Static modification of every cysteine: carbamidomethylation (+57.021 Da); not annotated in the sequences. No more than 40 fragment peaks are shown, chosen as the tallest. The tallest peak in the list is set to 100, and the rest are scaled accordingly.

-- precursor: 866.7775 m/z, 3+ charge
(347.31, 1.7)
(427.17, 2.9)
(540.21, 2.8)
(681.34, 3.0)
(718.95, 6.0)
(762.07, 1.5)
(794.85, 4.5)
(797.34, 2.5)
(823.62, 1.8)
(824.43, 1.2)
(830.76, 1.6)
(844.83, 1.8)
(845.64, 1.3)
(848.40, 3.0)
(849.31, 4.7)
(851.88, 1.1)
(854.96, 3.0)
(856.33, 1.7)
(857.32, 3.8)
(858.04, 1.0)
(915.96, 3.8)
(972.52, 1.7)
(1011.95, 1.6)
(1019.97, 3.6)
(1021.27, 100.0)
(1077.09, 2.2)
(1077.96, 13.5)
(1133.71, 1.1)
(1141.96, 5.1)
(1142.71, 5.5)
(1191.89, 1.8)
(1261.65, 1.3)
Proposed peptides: {"ESVELPLTHPEYYEEMGIK(+6.02)PPK(+6.02)": "highly likely"}
Modifications: a heavy SILAC label on K19 and a heavy SILAC label on K22
Formula: C106[13C]12H180N26O37S
Calculated mass: 2597.3126 Da
Mass error: -0.7 ppm
Bonds covered: 6 of 21
Source protein: 26S proteasome regulatory subunit 4 (Psmc1, P62192)
Position in protein: 199-220
Precursor neutral mass: 2597.311 Da
Residues whose order the peaks leave open: E1-S2, P6-L7, T8-H9, P10-K22
Interpreted peaks:
y(17)++ 1021.27
y(18)++ 1077.96
y(18)+++ 718.95
y(19)++ 1141.96
y(20)+++ 794.85
y(15)++ 915.96
y(17)+++ 681.34
b(4)-H2O 427.17
b(5)-H2O 540.21
y(13)++ 797.34

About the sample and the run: Source species: Mus musculus. Sample conditions: strain: TtT/GF; material: cultured cells; silac mix: vehicle (light) and SB431542 TGFβ receptor I inhibitor (heavy); fraction: fraction 4. The digest was prepared with trypsin. Acquisition instrument: LTQ Orbitrap. Fragment tolerance: 0.5 m/z.